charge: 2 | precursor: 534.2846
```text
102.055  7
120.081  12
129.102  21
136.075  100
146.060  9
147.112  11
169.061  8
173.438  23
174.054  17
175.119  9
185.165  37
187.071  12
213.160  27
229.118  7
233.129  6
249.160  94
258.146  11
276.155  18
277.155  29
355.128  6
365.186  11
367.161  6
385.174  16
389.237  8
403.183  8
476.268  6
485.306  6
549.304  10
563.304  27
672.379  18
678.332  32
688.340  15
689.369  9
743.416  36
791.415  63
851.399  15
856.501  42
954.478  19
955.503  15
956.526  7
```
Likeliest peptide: LYLDSSIEK
P(correct): 99%
Calculated mass: 1066.5546 Da
Precursor error: +0.0 ppm
Share of listed intensity explained: 55%
Order not shown by the fragments: none
Peak identities: [(136.075, "immonium Y"), (249.160, "a2"), (791.415, "y7"), (678.332, "y6"), (277.155, "b2"), (563.304, "y5"), (129.102, "y1-H2O"), (954.478, "y8"), (276.155, "y2"), (258.146, "y2-H2O"), (147.112, "y1"), (389.237, "y3"), (403.183, "int LDSS"), (229.118, "int LD"), (102.055, "immonium E"), (476.268, "y4")]

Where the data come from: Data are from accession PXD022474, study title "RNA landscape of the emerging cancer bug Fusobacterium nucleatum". Organism: Fusobacterium nucleatum subsp. nucleatum ATCC 23726. Sample details: strain: ATCC 23726. Proteolysis: trypsin. The mass spectrometer used was Orbitrap Fusion, with HCD as the fragmentation method.